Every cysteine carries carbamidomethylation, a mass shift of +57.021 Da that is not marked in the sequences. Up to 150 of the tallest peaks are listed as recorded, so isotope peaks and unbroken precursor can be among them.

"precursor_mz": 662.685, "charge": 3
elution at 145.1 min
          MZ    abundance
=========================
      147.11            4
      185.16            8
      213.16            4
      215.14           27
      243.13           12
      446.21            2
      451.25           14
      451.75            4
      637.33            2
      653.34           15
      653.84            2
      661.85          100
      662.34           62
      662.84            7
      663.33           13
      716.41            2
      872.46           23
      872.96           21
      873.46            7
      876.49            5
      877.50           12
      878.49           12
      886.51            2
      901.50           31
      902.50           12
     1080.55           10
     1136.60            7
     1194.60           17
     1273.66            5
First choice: LESGGGLVHSYGLAASQLAR
Est. probability: 0.90
Also possible: none in contention
Modifications: none; Molecular formula: C86H140N26O28; Bonds covered: 5 of 19; Protein match: Inner membrane peptidase (sohB, Q88G04); Position in protein: 132-151; Protein's organism: Pseudomonas putida; Measured neutral mass: 1985.033 Da
Peaks accounted for: 215.14: a_2; 872.46: y_18²⁺; 872.96: y_18²⁺ isotope; 243.13: b_2; 1136.60: y_11; 1273.66: y_12; 637.33: y_12²⁺; 716.41: y_7; 886.51: y_9

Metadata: Organism: Pseudomonas putida KT2440. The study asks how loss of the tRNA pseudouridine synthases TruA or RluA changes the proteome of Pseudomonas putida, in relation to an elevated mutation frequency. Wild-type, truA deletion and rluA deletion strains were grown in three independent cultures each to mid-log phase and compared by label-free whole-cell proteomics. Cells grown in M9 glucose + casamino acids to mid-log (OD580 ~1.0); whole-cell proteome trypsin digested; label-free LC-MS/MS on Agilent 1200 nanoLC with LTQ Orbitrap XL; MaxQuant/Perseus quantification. Recorded for this sample: strain: PaW85 (KT2440 isogenic); material: whole cells; genotype: rluA deletion; medium: M9 glucose + casamino acids; time: mid-log phase. Proteolysis was carried out with trypsin. MS/MS acquired on LTQ Orbitrap XL.